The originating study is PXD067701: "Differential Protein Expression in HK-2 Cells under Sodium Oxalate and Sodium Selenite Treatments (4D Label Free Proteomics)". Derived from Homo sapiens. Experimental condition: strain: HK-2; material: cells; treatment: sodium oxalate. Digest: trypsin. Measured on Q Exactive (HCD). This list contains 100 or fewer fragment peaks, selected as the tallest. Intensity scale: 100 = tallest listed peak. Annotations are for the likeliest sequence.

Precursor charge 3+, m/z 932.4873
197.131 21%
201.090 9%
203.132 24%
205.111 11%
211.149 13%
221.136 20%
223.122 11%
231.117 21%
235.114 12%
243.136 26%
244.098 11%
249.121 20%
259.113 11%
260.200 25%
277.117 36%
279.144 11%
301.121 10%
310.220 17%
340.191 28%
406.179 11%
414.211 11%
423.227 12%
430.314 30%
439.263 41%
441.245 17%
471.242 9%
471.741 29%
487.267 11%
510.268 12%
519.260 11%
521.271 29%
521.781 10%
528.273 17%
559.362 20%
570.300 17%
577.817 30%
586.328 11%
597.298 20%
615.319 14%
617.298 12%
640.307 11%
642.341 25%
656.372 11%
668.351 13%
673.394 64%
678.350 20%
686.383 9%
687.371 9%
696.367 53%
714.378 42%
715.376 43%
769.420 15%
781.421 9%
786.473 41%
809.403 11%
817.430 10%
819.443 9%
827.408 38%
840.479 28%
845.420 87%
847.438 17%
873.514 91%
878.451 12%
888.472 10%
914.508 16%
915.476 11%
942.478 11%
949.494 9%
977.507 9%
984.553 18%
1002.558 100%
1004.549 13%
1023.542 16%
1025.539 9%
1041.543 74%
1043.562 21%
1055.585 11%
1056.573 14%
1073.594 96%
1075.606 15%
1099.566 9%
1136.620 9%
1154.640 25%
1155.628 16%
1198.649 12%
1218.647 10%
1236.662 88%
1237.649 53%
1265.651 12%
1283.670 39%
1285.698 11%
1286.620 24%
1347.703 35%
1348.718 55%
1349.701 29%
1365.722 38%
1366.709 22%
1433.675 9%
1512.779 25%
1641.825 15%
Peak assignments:
- y2, 260.200
- y6, 673.394
- y7, 786.473
- y8, 873.514
- y9, 1002.558
- y10, 1073.594
- y11, 1236.662
- y12, 1365.722
- y13, 1512.779
- y14, 1641.825
- y24++, 1349.701
- b2, 211.149
- b3, 340.191
- b4, 441.245
- b5, 528.273
- b7, 714.378
- b8, 845.420
- b9, 942.478
- b10, 1041.543
- b11, 1154.640
- b12, 1283.670
- y6-NH3, 656.372
- y9-H2O, 984.553
- y10-H2O, 1055.585
- y10-NH3, 1056.573
- y11-H2O, 1218.647
- y12-H2O, 1347.703
- b4-H2O, 423.227
- b5-H2O, 510.268
- b6-H2O, 597.298
- b7-H2O, 696.367
- b8-H2O, 827.408
- b10-H2O, 1023.542
- b11-H2O, 1136.620
- b12-H2O, 1265.651
- a7, 686.383
- internal PV, 197.131
- internal AE, 201.090
- internal IE, 243.136
- internal NE, 244.098
- internal PVIE, 439.263
- internal PVIEF, 586.328
- internal PVIEFE, 715.376
- y12-H2O isotope, 1348.718
Plausible peptides:
#1 PIETSSVMPVIEFEYAESINEGLLK, 0.99
Mods: none
Calculated mass: 2794.3987 Da
Mass error: +14.8 ppm
Share of listed intensity explained: 62%
Protein: Ribosome-releasing factor 2, mitochondrial (GFM2, Q969S9)
Protein positions: 597-621
Taxon: Homo sapiens
Precursor neutral mass: 2794.440 Da
Stretches of unproven order: S6-V7, N20-L23, L24-K25